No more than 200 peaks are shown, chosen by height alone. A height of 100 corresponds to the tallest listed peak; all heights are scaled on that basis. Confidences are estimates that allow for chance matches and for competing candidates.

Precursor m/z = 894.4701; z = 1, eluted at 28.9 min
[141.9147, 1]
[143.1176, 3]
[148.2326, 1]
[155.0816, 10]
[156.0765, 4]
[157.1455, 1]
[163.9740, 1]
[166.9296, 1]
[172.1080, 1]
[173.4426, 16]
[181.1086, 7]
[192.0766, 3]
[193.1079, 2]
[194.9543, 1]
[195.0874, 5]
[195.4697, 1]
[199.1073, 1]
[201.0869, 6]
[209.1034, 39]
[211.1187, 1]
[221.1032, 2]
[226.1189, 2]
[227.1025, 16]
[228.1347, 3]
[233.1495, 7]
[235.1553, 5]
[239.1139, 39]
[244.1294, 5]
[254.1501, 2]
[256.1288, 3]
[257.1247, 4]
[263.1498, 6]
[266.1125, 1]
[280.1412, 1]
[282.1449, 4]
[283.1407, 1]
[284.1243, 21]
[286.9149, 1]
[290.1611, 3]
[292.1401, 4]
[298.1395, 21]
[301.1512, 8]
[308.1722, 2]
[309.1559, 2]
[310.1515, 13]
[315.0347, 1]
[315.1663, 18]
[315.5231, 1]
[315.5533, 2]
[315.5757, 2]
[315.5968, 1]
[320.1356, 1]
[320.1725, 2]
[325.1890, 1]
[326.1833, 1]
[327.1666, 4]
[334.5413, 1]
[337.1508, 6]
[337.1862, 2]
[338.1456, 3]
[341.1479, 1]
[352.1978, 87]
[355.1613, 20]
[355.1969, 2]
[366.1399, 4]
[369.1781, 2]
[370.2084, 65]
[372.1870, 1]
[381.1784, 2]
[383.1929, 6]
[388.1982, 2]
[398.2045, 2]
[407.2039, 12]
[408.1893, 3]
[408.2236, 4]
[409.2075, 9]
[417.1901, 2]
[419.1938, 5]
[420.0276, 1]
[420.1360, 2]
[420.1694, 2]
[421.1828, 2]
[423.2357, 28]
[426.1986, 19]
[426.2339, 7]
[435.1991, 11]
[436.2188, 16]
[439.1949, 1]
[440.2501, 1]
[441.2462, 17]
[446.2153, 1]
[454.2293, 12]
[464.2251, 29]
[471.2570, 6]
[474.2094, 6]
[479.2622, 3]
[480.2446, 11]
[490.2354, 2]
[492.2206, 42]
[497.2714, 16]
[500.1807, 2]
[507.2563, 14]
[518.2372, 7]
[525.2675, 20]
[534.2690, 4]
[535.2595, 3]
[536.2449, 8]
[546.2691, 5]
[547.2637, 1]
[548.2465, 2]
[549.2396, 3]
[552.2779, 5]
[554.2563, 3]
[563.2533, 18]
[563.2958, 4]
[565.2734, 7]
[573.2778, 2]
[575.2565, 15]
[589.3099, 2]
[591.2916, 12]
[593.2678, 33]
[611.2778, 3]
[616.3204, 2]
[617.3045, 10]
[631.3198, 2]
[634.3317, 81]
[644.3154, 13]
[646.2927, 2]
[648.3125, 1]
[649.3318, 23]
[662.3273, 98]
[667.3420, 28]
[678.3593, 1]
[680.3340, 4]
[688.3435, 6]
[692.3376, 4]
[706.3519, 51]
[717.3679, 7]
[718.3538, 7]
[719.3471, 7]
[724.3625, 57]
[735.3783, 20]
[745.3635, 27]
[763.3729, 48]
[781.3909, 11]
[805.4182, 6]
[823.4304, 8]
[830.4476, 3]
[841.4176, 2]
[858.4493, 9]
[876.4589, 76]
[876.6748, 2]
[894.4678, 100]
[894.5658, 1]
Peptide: AVGPEAHTI [99%]
Elemental formula: C39H63N11O13 | Calculated monoisotopic mass: 893.4607 Da | Intensity explained: 69% | Bonds covered: 8 of 8 | Organism: Homo sapiens | Measured neutral mass: 893.463 Da
Peak annotations: a2 = 143.12 | int(GP) = 155.08 | int(AH-CO) = 181.11 | int(PE-CO) = 199.11 | int(EA) = 201.09 | int(AH) = 209.10 | int(HT-CO) = 211.12 | int(HT-H2O) = 221.10 | int(PE) = 227.10 | b3 = 228.13 | y2 = 233.15 | int(HT) = 239.11 | int(VGP) = 254.15 | int(GPE-H2O) = 266.11 | int(GPE) = 284.12 | int(AHT-H2O) = 292.14 | int(PEA) = 298.14 | int(AHT) = 310.15 | int(EAH-H2O) = 320.14 | b4 = 325.19 | int(EAH) = 338.15 | y3-H2O = 352.20 | int(GPEA) = 355.16 | y3 = 370.21 | int(VGPE) = 383.19 | y4-H2O = 423.24 | a5 = 426.23 | int(PEAH) = 435.20 | b5-H2O = 436.22 | int(EAHT) = 439.19 | y4 = 441.25 | b5 = 454.23 | a6 = 497.27 | b6-H2O = 507.26 | b6 = 525.27 | int(PEAHT) = 536.24 | y5-H2O = 552.28 | a7 = 634.33 | b7-H2O = 644.32 | y6-H2O = 649.33 | b7 = 662.33 | y6 = 667.34 | y7-H2O = 706.35 | y7 = 724.36 | a8 = 735.38 | b8-H2O = 745.36 | b8 = 763.37 | y8-H2O = 805.42 | y8 = 823.43 | parent-H2O = 876.46 | parent = 894.47

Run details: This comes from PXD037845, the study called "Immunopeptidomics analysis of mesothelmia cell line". Derived from Homo sapiens. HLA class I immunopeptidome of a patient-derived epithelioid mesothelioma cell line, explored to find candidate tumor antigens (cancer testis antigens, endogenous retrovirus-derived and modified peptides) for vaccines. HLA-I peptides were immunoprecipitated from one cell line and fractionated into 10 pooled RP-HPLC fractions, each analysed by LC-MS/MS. These peptides were analyzed without prior protease digestion. Tandem mass spectra were obtained on Orbitrap Fusion.